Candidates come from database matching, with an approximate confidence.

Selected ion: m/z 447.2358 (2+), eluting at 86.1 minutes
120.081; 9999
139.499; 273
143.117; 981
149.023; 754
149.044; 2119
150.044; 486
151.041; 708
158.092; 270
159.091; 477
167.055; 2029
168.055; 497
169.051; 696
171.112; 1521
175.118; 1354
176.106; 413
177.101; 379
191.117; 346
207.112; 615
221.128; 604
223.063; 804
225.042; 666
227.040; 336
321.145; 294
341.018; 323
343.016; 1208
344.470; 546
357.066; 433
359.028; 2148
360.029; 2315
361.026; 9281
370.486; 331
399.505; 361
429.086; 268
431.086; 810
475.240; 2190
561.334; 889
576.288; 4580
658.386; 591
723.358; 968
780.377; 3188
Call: LGFTWNR, secure, 99%
Precursor error: +1.7 ppm; Intensity explained: 45%; From protein: Glycerol-3-phosphate acyltransferase (plsB, P58130); Observed mass: 892.457 Da; Peptide ends: one end was not made by the enzyme; Order not fixed by the main ion series: W5-N6
Assignments:
120.081; 9999 immonium F
139.499; 273 n/a
143.117; 981 a(2)
149.023; 754 n/a
149.044; 2119 n/a
150.044; 486 n/a
151.041; 708 n/a
158.092; 270 y(1)-NH3
159.091; 477 immonium W
167.055; 2029 n/a
168.055; 497 n/a
169.051; 696 n/a
171.112; 1521 b(2)
175.118; 1354 y(1)
176.106; 413 n/a
177.101; 379 n/a
191.117; 346 n/a
207.112; 615 n/a
221.128; 604 n/a
223.063; 804 n/a
225.042; 666 n/a
227.040; 336 n/a
321.145; 294 n/a
341.018; 323 n/a
343.016; 1208 n/a
344.470; 546 n/a
357.066; 433 n/a
359.028; 2148 n/a
360.029; 2315 n/a
361.026; 9281 n/a
370.486; 331 n/a
399.505; 361 n/a
429.086; 268 n/a
431.086; 810 n/a
475.240; 2190 y(3)
561.334; 889 n/a
576.288; 4580 y(4)
658.386; 591 n/a
723.358; 968 y(5)
780.377; 3188 y(6)

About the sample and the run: A multicistronic plasmid carrying several genes relevant to a synthetic cell, forming a partial minimal genome, was expressed in the recombinant PURE cell-free system. Sample conditions: material: cell-free expression reaction (PURE system); time: 16 h at 37 °C; extract: tryptic digest. The protein sample was treated with trypsin for digestion. Spectra were acquired on Q Exactive.